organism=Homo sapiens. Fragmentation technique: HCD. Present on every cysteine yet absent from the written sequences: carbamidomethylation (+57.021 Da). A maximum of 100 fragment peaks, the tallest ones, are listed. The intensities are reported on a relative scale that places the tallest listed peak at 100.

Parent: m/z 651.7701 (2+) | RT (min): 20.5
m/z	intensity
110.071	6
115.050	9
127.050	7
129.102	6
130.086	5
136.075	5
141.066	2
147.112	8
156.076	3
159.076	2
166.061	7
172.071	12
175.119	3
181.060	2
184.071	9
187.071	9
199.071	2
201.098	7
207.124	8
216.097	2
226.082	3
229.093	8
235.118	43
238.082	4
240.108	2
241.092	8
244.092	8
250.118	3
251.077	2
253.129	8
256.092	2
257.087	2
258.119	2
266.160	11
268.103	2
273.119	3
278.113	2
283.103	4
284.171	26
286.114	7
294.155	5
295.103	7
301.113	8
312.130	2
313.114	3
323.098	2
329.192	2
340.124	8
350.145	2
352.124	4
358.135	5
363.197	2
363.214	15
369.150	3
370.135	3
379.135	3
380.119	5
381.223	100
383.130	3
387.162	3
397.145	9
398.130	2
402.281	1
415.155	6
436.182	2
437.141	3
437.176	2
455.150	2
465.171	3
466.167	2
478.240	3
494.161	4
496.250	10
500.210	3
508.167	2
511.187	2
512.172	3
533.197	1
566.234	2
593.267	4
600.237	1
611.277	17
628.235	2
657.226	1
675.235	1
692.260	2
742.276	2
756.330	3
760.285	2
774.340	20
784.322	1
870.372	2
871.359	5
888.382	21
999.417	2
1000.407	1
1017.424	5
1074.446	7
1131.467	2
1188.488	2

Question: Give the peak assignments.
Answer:
110.071 → H immonium
115.050 → b2
129.102 → y1-H2O
130.086 → y1-NH3
136.075 → Y immonium
147.112 → y1
159.076 → internal GE-CO
172.071 → b3
187.071 → internal GE
201.098 → a4
207.124 → internal PH-CO
216.097 → internal EN-CO
226.082 → internal EN-H2O
229.093 → b4
235.118 → internal PH
244.092 → internal EN
250.118 → internal NY-CO
258.119 → a5
266.160 → y2-H2O
268.103 → b5-H2O
278.113 → internal NY
283.103 → internal GEN-H2O
284.171 → y2
286.114 → b5
301.113 → internal GEN
350.145 → internal DPH
358.135 → internal GGEN
363.214 → y3-H2O
381.223 → y3
387.162 → a6
397.145 → b6-H2O
415.155 → b6
436.182 → y7-NH3 2+
465.171 → internal DDPH
478.240 → y4-H2O
496.250 → y4
500.210 → y8-H2O 2+
508.167 → internal NYDD
511.187 → b7-H2O
512.172 → b7-NH3
566.234 → y10 2+
593.267 → y5-H2O
611.277 → y5
675.235 → b8-NH3
692.260 → b8
756.330 → y6-H2O
774.340 → y6
870.372 → y7-H2O
871.359 → y7-NH3
888.382 → y7
999.417 → y8-H2O
1000.407 → y8-NH3
1017.424 → y8
1074.446 → y9
1131.467 → y10
1188.488 → y11

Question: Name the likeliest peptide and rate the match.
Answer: GGGGGENYDDPHK - very high